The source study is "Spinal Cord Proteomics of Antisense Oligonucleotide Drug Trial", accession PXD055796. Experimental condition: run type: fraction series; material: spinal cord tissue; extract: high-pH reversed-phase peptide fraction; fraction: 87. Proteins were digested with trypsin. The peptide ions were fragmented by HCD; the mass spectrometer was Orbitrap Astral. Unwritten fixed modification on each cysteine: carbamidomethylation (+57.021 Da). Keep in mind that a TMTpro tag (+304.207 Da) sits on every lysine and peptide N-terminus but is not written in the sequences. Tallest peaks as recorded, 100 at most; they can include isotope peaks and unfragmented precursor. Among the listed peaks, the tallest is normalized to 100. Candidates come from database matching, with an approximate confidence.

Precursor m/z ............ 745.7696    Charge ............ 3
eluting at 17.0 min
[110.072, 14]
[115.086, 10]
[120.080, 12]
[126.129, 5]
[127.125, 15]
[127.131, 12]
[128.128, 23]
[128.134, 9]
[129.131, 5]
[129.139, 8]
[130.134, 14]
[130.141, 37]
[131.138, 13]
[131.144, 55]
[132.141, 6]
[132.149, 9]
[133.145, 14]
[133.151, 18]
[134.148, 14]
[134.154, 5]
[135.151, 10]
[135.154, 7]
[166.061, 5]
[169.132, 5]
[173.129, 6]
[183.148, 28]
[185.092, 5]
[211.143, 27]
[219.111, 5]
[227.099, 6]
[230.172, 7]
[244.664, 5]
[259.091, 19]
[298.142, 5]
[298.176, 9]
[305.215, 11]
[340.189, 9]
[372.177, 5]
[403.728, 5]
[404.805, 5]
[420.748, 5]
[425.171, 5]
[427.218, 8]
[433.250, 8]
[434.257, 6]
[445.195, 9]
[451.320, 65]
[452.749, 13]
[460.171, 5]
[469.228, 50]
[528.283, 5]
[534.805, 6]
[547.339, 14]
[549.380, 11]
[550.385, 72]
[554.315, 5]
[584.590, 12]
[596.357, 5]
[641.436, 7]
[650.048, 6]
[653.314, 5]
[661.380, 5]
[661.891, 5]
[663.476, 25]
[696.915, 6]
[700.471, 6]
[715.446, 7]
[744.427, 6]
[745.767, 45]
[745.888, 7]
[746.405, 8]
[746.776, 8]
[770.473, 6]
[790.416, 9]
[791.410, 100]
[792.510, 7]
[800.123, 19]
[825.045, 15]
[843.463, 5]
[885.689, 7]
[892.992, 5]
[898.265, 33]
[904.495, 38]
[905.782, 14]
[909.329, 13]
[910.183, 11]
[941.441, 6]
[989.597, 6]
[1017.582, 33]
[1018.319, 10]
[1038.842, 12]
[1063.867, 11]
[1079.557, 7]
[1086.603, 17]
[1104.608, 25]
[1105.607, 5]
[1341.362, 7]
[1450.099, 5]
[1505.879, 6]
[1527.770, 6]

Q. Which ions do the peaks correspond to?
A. reporter ion (126.129), reporter ion (127.125), reporter ion (127.131), reporter ion (128.128), reporter ion (128.134), reporter ion (129.131), reporter ion (129.139), reporter ion (130.134), reporter ion (130.141), reporter ion (131.138), reporter ion (131.144), reporter ion (132.141), reporter ion (132.149), reporter ion (133.145), reporter ion (133.151), reporter ion (134.148), reporter ion (134.154), reporter ion (135.151), reporter ion (135.154), int LSP (298.176), whole tag (305.215), int PLE (340.189), int LEE (372.177), int SPLE (427.218), y1 (451.320), int PLEE (469.228), b2 (547.339), y2 (550.385), y3 (663.476), parent(3+) (745.767), b4 (791.410), y4 (792.510), b5 (904.495), b6 (1017.582), b7-H2O (1086.603), b7 (1104.608), b7 13C (1105.607)

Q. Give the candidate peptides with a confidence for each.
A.
1. ELEDLLSPLEELVK (confidence 99%)

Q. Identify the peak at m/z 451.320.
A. What appears at m/z 451.320 is y1, namely the last residue (K), charge 1+.

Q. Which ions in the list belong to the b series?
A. b2, b4, b5, b6 and b7.

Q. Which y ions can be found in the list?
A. y1, y2, y3 and y4.

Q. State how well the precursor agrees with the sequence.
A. The error is -1.6 ppm relative to the theoretical m/z of 745.7708.